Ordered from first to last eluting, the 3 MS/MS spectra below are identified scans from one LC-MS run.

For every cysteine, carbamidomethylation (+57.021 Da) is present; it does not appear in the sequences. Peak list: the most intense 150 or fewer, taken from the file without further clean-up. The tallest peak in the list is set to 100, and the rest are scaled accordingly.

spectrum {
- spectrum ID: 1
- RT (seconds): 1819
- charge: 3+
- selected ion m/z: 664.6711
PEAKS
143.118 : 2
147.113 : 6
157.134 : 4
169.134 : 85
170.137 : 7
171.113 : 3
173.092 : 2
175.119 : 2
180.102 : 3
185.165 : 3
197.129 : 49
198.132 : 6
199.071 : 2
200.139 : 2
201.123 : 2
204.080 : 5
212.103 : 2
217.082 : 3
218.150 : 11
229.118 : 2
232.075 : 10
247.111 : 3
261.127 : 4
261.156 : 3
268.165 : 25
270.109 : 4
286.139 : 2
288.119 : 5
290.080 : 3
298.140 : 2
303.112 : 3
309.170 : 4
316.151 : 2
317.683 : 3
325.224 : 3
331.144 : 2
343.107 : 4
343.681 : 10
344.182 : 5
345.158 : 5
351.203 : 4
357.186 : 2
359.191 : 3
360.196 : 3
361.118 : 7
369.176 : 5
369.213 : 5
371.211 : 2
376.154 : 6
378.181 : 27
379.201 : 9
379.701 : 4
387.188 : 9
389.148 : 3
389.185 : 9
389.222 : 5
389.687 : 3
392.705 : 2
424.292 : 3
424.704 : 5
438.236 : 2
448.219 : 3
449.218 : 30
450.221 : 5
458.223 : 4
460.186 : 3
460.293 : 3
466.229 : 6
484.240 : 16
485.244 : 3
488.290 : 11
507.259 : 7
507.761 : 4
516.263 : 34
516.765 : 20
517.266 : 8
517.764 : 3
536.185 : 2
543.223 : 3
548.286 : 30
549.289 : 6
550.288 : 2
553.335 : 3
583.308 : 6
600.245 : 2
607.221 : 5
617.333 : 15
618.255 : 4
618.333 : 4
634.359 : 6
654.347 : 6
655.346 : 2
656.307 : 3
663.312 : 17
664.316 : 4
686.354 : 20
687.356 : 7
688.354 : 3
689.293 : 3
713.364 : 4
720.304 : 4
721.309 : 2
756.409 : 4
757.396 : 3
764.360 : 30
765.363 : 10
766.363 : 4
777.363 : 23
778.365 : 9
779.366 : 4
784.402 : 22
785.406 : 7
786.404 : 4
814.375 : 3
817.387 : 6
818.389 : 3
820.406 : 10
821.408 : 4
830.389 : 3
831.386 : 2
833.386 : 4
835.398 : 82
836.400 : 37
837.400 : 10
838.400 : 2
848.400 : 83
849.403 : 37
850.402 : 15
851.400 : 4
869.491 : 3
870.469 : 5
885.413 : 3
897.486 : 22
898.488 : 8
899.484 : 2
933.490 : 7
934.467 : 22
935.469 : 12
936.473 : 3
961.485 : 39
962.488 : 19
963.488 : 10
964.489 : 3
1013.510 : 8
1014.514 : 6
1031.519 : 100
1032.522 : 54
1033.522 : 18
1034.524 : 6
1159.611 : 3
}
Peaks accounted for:
147.113 → y1
218.150 → y2
378.181 → y3
449.218 → y4
548.286 → y5
764.360 → y7
835.398 → y8
934.467 → y9
1031.519 → y10
516.263 → y10^2+
389.222 → b3
488.290 → b4
617.333 → b5
309.170 → b5^2+
777.363 → b6
389.185 → b6^2+
848.400 → b7
424.704 → b7^2+
961.485 → b8
200.139 → y2-18
201.123 → y2-17
817.387 → y8-18
1013.510 → y10-18
507.259 → y10-18^2+
325.224 → b3-64
371.211 → b3-18
424.292 → b4-64
553.335 → b5-64
713.364 → b6-64
784.402 → b7-64
830.389 → b7-18
897.486 → b8-64
460.293 → a4
820.406 → a7
933.490 → a8
143.118 → int. VA-28
169.134 → int. PV-28
171.113 → int. VA
173.092 → int. AT
197.129 → int. PV
199.071 → int. TD-18
204.080 → int. CA-28
217.082 → int. TD
229.118 → int. VE
232.075 → int. CA
247.111 → int. M(ox)V
261.127 → int. LM(ox)
268.165 → int. PVA
270.109 → int. ATD-18
286.139 → int. DVA
288.119 → int. ATD
290.080 → int. EC
298.140 → int. TDV-18
303.112 → int. ACA
316.151 → int. TDV
331.144 → int. VAC
343.107 → int. ECA-18
345.158 → int. CAI
360.196 → int. LM(ox)V
361.118 → int. ECA
369.213 → int. PVAT
376.154 → int. M(ox)VE
387.188 → int. VATD
389.148 → int. VEC
460.186 → int. VECA
484.240 → int. PVATD
536.185 → int. M(ox)VEC
583.308 → int. PVATDV
170.137 → int. PV-28 M+1
198.132 → int. PV M+1
389.687 → b6^2+ M+1
450.221 → y4 M+1
485.244 → int. PVATD M+1
507.761 → y10-18^2+ M+1
516.765 → y10^2+ M+1
517.266 → y10^2+ M+2
517.764 → y10^2+ M+3
549.289 → y5 M+1
550.288 → y5 M+2
618.333 → b5 M+1
765.363 → y7 M+1
766.363 → y7 M+2
778.365 → b6 M+1
779.366 → b6 M+2
785.406 → b7-64 M+1
786.404 → b7-64 M+2
818.389 → y8-18 M+1
821.408 → a7 M+1
831.386 → b7-18 M+1
836.400 → y8 M+1
837.400 → y8 M+2
838.400 → y8 M+3
849.403 → b7 M+1
850.402 → b7 M+2
851.400 → b7 M+3
898.488 → b8-64 M+1
899.484 → b8-64 M+2
935.469 → y9 M+1
936.473 → y9 M+2
962.488 → b8 M+1
963.488 → b8 M+2
964.489 → b8 M+3
1014.514 → y10-18 M+1
1032.522 → y10 M+1
1033.522 → y10 M+2
1034.524 → y10 M+3
Match: KLM(ox)VECAIPVATDVACAK - 0.99
Matched intensity: 87%; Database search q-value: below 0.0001

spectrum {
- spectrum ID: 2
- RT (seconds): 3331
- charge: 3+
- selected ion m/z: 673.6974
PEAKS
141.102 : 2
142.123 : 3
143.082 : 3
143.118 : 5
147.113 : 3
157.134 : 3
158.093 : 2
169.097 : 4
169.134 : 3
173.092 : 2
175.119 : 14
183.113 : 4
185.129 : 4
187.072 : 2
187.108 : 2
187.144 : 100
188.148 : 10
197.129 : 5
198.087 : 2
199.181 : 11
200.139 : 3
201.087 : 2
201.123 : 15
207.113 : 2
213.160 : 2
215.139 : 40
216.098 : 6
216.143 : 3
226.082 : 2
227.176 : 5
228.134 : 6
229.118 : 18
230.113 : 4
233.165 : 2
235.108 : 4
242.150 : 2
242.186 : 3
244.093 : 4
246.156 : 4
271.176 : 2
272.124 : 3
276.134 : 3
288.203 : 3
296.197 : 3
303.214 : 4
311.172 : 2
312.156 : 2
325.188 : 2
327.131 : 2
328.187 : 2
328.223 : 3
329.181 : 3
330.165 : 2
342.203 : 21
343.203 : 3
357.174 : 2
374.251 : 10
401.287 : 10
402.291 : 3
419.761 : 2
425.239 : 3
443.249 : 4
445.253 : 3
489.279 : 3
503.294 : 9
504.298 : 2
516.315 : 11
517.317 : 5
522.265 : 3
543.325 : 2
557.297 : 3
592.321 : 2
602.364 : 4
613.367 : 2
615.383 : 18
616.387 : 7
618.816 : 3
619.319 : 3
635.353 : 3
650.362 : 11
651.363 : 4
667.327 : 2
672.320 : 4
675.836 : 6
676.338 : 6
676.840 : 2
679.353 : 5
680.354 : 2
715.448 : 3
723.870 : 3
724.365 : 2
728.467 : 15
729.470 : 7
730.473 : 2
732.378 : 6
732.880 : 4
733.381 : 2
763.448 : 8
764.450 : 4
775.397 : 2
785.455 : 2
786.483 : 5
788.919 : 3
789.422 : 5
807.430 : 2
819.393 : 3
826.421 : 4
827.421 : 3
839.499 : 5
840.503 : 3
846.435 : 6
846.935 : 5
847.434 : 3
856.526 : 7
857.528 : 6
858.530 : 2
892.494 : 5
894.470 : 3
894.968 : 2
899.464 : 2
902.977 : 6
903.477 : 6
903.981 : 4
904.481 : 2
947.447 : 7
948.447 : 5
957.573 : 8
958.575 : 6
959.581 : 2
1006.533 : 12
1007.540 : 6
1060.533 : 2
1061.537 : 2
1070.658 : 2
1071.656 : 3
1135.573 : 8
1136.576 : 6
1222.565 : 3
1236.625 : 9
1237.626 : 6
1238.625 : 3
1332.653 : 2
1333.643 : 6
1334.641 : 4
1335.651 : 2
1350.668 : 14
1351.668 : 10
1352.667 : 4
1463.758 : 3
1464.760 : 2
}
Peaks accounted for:
147.113 → y1
303.214 → y2
374.251 → y3
503.294 → y4
650.362 → y5
763.448 → y6
892.494 → y7
1006.533 → y8
1135.573 → y9
1236.625 → y10
618.816 → y10^2+
1350.668 → y11
675.836 → y11^2+
1463.758 → y12
732.378 → y12^2+
788.919 → y13^2+
846.435 → y14^2+
902.977 → y15^2+
215.139 → b2
328.223 → b3
443.249 → b4
1332.653 → y11-18
1333.643 → y11-17
667.327 → y11-17^2+
723.870 → y12-17^2+
894.470 → y15-17^2+
197.129 → b2-18
425.239 → b4-18
187.144 → a2
173.092 → int. EA-28
198.087 → int. NT-18
199.181 → int. LL-28
200.139 → int. LN-28
201.087 → int. EA
201.123 → int. LD-28
216.098 → int. NT
226.082 → int. EN-18
227.176 → int. LL
228.134 → int. LN
229.118 → int. LD
244.093 → int. EN
311.172 → int. LNT-18
329.181 → int. LNT
342.203 → int. LLD
188.148 → a2 M+1
216.143 → b2 M+1
343.203 → int. LLD M+1
504.298 → y4 M+1
619.319 → y10^2+ M+1
651.363 → y5 M+1
676.338 → y11^2+ M+1
676.840 → y11^2+ M+2
724.365 → y12-17^2+ M+1
732.880 → y12^2+ M+1
733.381 → y12^2+ M+2
764.450 → y6 M+1
789.422 → y13^2+ M+1
846.935 → y14^2+ M+1
847.434 → y14^2+ M+2
894.968 → y15-17^2+ M+1
903.477 → y15^2+ M+1
903.981 → y15^2+ M+2
904.481 → y15^2+ M+3
1007.540 → y8 M+1
1136.576 → y9 M+1
1237.626 → y10 M+1
1238.625 → y10 M+2
1334.641 → y11-17 M+1
1335.651 → y11-17 M+2
1351.668 → y11 M+1
1352.667 → y11 M+2
1464.760 → y12 M+1
Match: TLLDLLNTENELFEARK - 0.99
Matched intensity: 63%; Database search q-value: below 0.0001
Probable co-eluting peptide: IKAEDDFQLTQLVDILR (3+), giving y1 175.119, b2 242.186, y2 288.203, y3 401.287, y4 516.315, b5 557.297, y5 615.383, b6 672.320, y6 728.467, b7 819.393, y7 856.526, b8 947.447, y8 957.573, b9 1060.533, y9 1070.658

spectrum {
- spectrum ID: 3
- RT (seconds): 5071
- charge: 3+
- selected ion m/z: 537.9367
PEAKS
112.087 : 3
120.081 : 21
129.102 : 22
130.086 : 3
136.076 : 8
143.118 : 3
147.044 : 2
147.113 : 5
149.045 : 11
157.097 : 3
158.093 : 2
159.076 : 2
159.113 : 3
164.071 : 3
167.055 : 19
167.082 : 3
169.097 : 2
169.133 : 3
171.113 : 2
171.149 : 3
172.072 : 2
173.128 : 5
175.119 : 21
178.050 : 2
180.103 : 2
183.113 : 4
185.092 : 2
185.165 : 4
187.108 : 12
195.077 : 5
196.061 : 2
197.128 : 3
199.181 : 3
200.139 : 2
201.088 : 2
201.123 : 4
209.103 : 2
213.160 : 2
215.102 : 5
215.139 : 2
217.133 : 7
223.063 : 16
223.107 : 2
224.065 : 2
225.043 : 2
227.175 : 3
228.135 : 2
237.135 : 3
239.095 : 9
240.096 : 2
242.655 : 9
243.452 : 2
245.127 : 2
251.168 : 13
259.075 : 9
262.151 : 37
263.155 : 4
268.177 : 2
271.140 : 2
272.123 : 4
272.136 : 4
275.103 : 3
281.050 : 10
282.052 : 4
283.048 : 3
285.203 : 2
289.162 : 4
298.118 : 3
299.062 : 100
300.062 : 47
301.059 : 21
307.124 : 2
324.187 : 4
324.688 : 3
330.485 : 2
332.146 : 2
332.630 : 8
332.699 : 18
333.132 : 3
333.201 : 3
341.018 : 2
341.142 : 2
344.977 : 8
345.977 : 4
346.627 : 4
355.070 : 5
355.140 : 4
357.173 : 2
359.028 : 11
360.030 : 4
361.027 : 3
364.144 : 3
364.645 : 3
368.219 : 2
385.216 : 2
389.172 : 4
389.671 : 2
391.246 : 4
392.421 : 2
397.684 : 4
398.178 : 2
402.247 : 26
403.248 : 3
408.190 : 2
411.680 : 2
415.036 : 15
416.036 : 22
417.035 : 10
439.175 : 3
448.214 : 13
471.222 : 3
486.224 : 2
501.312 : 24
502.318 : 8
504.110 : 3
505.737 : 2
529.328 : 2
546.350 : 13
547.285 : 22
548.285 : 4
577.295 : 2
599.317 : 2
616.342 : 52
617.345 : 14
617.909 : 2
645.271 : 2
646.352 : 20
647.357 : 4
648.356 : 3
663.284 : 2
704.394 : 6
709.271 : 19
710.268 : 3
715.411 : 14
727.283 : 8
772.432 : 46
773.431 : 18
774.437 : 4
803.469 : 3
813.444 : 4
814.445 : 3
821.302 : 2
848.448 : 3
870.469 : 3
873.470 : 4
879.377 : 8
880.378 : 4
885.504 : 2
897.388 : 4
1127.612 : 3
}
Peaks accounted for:
175.119 → y1
289.162 → y2
402.247 → y3
501.312 → y4
616.342 → y5
715.411 → y6
772.432 → y7
1127.612 → y10
307.124 → b5^2+
727.283 → b6
364.144 → b6^2+
897.388 → b8
158.093 → y1-17
272.136 → y2-17
385.216 → y3-17
599.317 → y5-17
259.075 → b2-18
298.118 → b5-18^2+
663.284 → b6-64
709.271 → b6-18
355.140 → b6-18^2+
411.680 → b7-18^2+
879.377 → b8-18
272.123 → int. GVD
112.087 → immonium R-17
403.248 → y3 M+1
502.318 → y4 M+1
617.345 → y5 M+1
773.431 → y7 M+1
774.437 → y7 M+2
880.378 → b8-18 M+1
Match: EM(ox)AHQNIGVDVLNR - 0.99
Matched intensity: 29%; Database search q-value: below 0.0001

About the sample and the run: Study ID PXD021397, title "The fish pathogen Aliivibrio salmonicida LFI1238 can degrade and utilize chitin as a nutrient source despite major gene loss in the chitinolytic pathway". Species of origin: Aliivibrio salmonicida LFI1238. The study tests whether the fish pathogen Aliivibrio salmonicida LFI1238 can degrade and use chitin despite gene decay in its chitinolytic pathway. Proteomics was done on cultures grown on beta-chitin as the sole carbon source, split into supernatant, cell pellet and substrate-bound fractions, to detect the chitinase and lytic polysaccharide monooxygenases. Sample details: strain: LFI1238; medium: minimal medium with 1% beta-chitin as sole carbon source; time: mid-exponential phase. Enzyme used for proteolysis: trypsin. The instrument in this experiment was Q Exactive; ions were fragmented by HCD.